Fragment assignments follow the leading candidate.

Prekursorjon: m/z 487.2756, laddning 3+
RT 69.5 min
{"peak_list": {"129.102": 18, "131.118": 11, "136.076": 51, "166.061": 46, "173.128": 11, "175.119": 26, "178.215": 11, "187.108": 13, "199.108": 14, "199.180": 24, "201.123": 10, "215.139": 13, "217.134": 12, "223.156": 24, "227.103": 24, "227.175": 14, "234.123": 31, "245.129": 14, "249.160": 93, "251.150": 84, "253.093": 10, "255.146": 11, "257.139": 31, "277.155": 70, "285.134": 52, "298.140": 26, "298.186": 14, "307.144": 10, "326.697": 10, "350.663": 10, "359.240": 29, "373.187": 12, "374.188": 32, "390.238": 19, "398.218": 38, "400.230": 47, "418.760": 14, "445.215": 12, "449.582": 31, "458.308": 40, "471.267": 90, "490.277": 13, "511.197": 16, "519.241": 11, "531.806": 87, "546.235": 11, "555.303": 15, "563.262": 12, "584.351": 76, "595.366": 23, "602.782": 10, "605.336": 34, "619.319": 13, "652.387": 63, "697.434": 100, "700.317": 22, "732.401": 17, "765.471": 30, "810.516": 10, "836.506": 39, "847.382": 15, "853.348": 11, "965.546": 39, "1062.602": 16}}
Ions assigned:
- 175.119: y(1)
- 223.156: a(2)
- 251.150: b(2)
- 298.140: int. PEA
- 298.186: y(5)^2
- 326.697: y(6)^2
- 359.240: y(3)
- 398.218: b(3)
- 418.760: y(8)^2
- 449.582: y(12)^3
- 458.308: y(4)
- 531.806: y(10)^2
- 595.366: y(5)
- 605.336: y(11)^2
- 652.387: y(6)
- 765.471: y(7)
- 836.506: y(8)
- 965.546: y(9)
- 1062.602: y(10)
Rank 1: IHFPEALGHVALR
Chance of being right: 0.99
Alternatives: none found
PTMs: none | Formula: C68H106N20O16 | Precursor error: -3.1 ppm | Matched intensity: 36% | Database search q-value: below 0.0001 | From protein: Membrane-associated phosphatidylinositol transfer protein 1 (PITPNM1, O00562) | Protein positions: 466-478 | Measured neutral mass: 1458.805 Da | Order not shown by the fragments: A11-L12

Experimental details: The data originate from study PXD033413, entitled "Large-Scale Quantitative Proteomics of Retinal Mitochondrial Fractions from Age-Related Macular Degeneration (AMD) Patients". Sample origin: Homo sapiens. The sample: material: retinal pigment epithelium, organelle-enriched fraction; clinical group: early AMD (Minnesota Grading System stage 2). Cleaved with trypsin. Data acquired on Orbitrap Fusion Lumos.